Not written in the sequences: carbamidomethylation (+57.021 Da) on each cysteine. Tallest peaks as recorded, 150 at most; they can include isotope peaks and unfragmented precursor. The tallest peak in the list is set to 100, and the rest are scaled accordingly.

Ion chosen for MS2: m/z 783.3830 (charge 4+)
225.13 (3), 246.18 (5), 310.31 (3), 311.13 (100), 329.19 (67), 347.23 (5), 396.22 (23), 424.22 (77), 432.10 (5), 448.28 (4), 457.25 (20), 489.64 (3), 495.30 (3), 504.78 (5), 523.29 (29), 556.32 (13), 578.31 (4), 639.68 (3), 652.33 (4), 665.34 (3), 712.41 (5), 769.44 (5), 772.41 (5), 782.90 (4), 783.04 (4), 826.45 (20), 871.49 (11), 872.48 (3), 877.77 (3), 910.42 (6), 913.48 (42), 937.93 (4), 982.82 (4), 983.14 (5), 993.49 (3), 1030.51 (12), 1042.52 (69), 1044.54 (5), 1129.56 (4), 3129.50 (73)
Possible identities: {"GKWERPFEVKDTEEEDFHVD[Dehydrated]QVTTVK": "35%"}
Neutral mass: 3129.503 Da
Fragment annotation: 246.18 -> y2, 347.23 -> y3, 448.28 -> y4, 772.41 -> y7, 871.49 -> y8, 504.78 -> y9 2+, 578.31 -> y10 2+, 424.22 -> y11 3+, 1030.51 -> b8, 1129.56 -> b9

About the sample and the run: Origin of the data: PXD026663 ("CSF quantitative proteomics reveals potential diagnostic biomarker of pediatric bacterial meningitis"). Species of origin: Homo sapiens. Sample details: material: cerebrospinal fluid. The peptides result from digestion with trypsin. Instrument = Q Exactive. Charge deconvolution was applied to those fragments whose charge was readable.